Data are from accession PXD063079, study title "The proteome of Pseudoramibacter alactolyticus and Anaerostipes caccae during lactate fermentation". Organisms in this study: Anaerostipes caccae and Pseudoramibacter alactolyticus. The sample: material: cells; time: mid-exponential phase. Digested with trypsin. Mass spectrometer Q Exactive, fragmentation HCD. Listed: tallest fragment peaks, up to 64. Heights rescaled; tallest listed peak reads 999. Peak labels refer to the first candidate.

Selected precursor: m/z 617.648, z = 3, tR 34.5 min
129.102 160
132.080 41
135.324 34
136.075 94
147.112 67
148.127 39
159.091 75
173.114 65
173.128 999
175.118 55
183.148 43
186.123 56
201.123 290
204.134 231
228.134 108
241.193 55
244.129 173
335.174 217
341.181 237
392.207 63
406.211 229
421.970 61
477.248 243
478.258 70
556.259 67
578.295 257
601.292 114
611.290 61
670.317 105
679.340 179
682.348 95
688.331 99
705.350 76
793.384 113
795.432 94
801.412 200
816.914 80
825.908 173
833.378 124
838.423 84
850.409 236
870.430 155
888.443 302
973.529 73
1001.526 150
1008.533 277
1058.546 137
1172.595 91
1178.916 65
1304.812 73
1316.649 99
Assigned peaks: 147.112 y1 +K, 204.134 y2 +G, 335.174 y3 +M, 406.211 y4 +A, 477.248 y5 +A, 578.295 y6 +T, 679.340 y7 +T, 793.384 y8 +N, 850.409 y9 +G, 825.908 y16++, 201.123 b2 +SI, 801.412 b7, 888.443 b8 +S, 1001.526 b9 +L, 1058.546 b10 +G, 1172.595 b11 +N, 129.102 y1-H2O, 186.123 y2-H2O, 833.378 y9-NH3, 392.207 b7-H2O++, 870.430 b8-H2O, 173.128 a2, 973.529 a9, 244.129 internal TAA
Top hit: SITDRLDSLGNTTAAMGK
Est. probability: 0.99
Formula: C75H131N23O29S; Calculated mass: 1849.9204 Da; Backbone bonds with an ion: 12 of 17; Taxon: Pseudoramibacter alactolyticus